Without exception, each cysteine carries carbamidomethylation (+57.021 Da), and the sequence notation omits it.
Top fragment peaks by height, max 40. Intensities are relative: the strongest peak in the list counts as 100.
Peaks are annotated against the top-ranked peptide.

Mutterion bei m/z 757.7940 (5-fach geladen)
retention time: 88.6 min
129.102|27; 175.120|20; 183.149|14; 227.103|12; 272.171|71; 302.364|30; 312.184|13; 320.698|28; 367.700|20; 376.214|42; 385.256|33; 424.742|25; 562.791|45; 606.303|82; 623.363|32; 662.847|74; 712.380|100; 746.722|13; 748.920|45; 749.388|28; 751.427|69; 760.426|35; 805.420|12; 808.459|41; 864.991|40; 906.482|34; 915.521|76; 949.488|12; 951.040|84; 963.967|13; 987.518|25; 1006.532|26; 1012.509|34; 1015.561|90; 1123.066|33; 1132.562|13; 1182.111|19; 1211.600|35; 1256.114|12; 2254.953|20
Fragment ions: y13++ = 712.38; y11++ = 606.30; y12++ = 662.85; y2 = 272.17; b7 = 751.43; y10++ = 562.79; b7++ = 376.21; b13++ = 760.43; y11 = 1211.60; b20-H2O++ = 1123.07; y3 = 385.26; b6 = 623.36; b17++ = 987.52; b8++ = 424.74; y1 = 175.12; b7-NH3++ = 367.70; b6++ = 312.18; y18++ = 963.97; y8-NH3 = 949.49; y15++ = 805.42
Best match: AIRGPQQPIWKPFPNQDSDSVVLSGTDSELHIPR, 90%
PTMs: none; Error: +0.1 ppm; Share of listed intensity explained: 54%; Bond coverage: 14 of 33; Organism: Homo sapiens; Measured neutral mass: 3783.934 Da; Order not shown by the fragments: A1-Q6, I9-F13, P14-Q16, S18-D19, S20-V21, G25-H31

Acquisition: The sample was prepared from Homo sapiens. Experimental condition: material: cultured breast cancer cells. The peptides result from digestion with trypsin. Ion dissociation was performed by HCD.